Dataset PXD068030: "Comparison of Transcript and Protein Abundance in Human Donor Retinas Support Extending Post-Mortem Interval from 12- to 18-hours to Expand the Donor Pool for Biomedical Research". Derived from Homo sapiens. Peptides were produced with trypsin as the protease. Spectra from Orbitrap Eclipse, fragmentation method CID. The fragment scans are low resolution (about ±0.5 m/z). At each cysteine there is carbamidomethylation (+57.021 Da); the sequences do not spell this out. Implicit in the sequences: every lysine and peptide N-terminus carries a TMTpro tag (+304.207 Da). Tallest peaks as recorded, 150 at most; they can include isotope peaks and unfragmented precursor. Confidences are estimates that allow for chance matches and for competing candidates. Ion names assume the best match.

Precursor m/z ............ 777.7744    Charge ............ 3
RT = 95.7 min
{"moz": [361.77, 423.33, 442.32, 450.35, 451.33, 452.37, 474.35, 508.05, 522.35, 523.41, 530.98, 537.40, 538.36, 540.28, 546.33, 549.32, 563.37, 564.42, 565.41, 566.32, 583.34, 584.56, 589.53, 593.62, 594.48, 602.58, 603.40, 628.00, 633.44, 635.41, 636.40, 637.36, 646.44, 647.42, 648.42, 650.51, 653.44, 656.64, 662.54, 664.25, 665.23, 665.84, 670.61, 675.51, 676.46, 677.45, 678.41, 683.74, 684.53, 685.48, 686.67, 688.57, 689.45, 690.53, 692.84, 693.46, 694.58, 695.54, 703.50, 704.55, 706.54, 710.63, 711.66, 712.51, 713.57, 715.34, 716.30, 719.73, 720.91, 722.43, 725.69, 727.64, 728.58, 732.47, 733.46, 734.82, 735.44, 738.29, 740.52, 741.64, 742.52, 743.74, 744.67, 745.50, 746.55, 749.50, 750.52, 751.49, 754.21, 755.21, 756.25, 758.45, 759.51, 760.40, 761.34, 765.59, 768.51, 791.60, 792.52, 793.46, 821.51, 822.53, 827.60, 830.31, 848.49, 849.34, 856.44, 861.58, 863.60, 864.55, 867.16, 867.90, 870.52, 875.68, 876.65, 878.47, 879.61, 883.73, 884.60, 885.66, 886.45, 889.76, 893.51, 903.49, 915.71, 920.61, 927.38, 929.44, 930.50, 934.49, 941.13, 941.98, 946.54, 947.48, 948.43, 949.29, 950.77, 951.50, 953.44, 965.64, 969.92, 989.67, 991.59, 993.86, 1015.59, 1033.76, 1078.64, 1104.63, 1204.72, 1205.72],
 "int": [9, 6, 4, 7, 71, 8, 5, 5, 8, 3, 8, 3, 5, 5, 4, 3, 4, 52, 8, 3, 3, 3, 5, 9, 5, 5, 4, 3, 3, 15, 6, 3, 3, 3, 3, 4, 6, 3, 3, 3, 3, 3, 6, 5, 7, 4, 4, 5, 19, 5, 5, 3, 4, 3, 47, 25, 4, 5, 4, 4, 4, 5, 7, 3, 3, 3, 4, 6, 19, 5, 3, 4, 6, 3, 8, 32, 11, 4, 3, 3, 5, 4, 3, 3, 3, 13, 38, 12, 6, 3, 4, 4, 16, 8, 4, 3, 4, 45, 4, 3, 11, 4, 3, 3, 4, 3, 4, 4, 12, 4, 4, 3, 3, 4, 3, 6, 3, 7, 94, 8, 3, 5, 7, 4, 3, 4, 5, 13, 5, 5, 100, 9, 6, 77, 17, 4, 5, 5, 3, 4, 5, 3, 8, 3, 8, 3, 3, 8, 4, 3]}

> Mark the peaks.
ion	m/z
y1	451.33
y1 13C	452.37
b2	549.32
y2	564.42
y2 13C	565.41
y8-18^2	635.41
b3	646.44
y9^2	692.84
b11^2	734.82
y3	750.52
y3 13C	751.49
b12^2	791.60
b5	848.49
y4	863.60
y4 13C	864.55
b13^2	884.60
b6-18	929.44
b6-18 13C	930.50
b14^2	941.13
b6	947.48
b6 13C	948.43

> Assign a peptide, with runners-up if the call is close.
EDPDSVPPIDVLWIK
Match confidence: confident
Next best: none in contention

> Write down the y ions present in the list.
y1, y2, y3, y4 and y9.

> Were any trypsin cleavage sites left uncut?
No, none.

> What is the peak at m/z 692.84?
The signal at m/z 692.84 corresponds to y9^2, namely the last 9 residues (PPIDVLWIK), charge 2+.